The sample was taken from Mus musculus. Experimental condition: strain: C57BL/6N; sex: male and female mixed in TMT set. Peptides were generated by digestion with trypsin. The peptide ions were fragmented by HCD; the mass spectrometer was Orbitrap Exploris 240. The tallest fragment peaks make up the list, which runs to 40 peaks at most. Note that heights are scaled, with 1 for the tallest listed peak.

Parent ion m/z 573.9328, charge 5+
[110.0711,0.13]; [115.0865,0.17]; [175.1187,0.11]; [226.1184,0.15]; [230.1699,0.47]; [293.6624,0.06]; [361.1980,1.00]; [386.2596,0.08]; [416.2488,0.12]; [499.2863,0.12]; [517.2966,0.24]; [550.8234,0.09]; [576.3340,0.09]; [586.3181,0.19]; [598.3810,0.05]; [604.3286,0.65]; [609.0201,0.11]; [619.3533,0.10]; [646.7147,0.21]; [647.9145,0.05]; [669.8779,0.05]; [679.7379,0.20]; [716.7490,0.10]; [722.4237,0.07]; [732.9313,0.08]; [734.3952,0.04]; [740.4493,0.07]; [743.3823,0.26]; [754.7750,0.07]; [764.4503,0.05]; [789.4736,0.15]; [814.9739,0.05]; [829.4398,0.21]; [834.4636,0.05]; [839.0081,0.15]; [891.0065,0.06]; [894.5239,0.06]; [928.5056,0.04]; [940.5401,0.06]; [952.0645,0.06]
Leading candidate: (tmt)-WTSPQVIK(tmt)ETHK(tmt)PLGDWR (99%)
Modifications: a TMT 6/10/11-plex tag on the N-terminus, a TMT 6/10/11-plex tag on K8 and a TMT 6/10/11-plex tag on K12 | Mass error: +0.2 ppm | Bonds covered: 14 of 17 | From protein: Delta-1-pyrroline-5-carboxylate dehydrogenase, mitochondrial (Aldh4a1, Q8CHT0) | Location: 540-557 | Organism: Mus musculus | Neutral mass: 2864.628 Da
Annotation:
y1 +R: 175.1187
y2 +W: 361.1980
y6: 743.3823
y7++ +K(tmt): 550.8234
y8++ +H: 619.3533
y9++ +T: 669.8779
y10++ +E: 734.3952
y11+++ +K(tmt): 609.0201
y12+++ +I: 646.7147
y13+++ +V: 679.7379
y14+++ +Q: 722.4237
y15+++ +P: 754.7750
b1 +(tmt)-W: 416.2488
b2 +T: 517.2966
b3 +S: 604.3286
b5 +PQ: 829.4398
b6 +V: 928.5056
b9++ +IK(tmt)E: 764.4503
b10++ +T: 814.9739
b2-H2O: 499.2863
b3-H2O: 586.3181
a3: 576.3340
int(PQ): 226.1184
imm(H): 110.0711
whole tag: 230.1699